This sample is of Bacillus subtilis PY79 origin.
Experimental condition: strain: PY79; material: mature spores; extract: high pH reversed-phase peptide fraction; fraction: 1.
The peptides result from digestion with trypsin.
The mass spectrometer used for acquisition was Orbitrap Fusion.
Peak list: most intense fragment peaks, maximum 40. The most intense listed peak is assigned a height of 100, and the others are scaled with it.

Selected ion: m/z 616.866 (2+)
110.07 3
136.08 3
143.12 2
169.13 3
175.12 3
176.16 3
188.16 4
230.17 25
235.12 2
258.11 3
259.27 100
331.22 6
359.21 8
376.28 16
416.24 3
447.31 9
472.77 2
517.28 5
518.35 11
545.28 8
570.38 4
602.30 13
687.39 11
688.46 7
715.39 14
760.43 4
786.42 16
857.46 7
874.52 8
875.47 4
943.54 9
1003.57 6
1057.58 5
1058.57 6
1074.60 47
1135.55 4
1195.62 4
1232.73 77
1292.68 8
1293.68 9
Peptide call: [TMT6plex]-EGEGIAAK[TMT6plex] [high]
Formula: C48[13C]8H95N11[15N]2O17
Share of listed intensity explained: 51%
Order not shown by the fragments: none
Labelled peaks: 230.17 (intact tag), 331.22 (a1), 359.21 (b1), 376.28 (y1), 416.24 (b2), 447.31 (y2), 517.28 (a3), 518.35 (y3), 545.28 (b3), 602.30 (b4), 687.39 (a5), 688.46 (y5), 715.39 (b5), 786.42 (b6), 857.46 (b7), 874.52 (y7), 1232.73 (prec)